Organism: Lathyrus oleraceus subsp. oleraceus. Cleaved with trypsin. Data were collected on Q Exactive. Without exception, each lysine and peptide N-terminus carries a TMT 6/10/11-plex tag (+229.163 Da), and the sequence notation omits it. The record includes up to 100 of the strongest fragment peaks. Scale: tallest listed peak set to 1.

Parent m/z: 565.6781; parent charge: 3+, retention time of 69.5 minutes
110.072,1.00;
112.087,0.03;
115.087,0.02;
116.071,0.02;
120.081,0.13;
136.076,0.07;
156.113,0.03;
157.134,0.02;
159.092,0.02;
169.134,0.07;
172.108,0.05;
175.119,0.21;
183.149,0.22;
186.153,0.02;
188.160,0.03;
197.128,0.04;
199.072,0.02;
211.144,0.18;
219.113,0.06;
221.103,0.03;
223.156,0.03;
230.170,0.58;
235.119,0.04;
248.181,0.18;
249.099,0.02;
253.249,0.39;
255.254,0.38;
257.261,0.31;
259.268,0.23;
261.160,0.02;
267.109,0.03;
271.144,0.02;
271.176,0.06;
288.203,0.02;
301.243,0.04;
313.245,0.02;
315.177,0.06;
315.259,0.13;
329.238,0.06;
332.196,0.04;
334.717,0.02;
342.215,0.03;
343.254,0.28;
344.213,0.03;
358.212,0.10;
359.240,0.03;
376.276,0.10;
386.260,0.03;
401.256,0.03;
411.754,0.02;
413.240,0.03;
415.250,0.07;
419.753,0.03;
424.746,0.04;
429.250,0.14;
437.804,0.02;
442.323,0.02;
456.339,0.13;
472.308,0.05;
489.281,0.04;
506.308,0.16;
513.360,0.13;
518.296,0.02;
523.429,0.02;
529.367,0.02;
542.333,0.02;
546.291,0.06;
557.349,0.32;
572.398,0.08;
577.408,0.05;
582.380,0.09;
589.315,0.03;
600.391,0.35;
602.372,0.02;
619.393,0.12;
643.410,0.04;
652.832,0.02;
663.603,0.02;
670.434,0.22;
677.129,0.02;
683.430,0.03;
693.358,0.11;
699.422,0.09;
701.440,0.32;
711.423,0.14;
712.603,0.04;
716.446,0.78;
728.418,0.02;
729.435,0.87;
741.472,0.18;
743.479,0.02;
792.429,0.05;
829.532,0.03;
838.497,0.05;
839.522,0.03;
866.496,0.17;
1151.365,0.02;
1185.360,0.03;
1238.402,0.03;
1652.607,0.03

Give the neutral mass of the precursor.
Result 1694.012 Da; calc: (m/z − 1.00728) × 3.

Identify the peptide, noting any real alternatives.
ILGSEHLPIFALR (prob. 99%)

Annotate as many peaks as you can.
175.12: y1 | 288.20: y2 | 359.24: y3 | 506.31: y4 | 619.39: y5 | 716.45: y6 | 829.53: y7 | 343.25: b1 | 456.34: b2 | 513.36: b3 | 600.39: b4 | 729.44: b5 | 866.50: b6 | 271.18: y2-NH3 | 342.22: y3-NH3 | 489.28: y4-NH3 | 602.37: y5-NH3 | 699.42: y6-NH3 | 582.38: b4-H2O | 711.42: b5-H2O | 424.75: b6-H2O²⁺ | 315.26: a1 | 572.40: a4 | 701.44: a5 | 838.50: a6 | 183.15: internal-LP-CO | 211.14: internal-LP | 219.11: internal-FA | 249.10: internal-EH-H2O | 261.16: internal-IF | 267.11: internal-EH | 332.20: internal-IFA | 358.21: internal-PIF | 429.25: internal-PIFA | 542.33: internal-PIFAL | 110.07: Imm-H | 112.09: Imm-R-NH3 | 120.08: Imm-F | 230.17: intact tag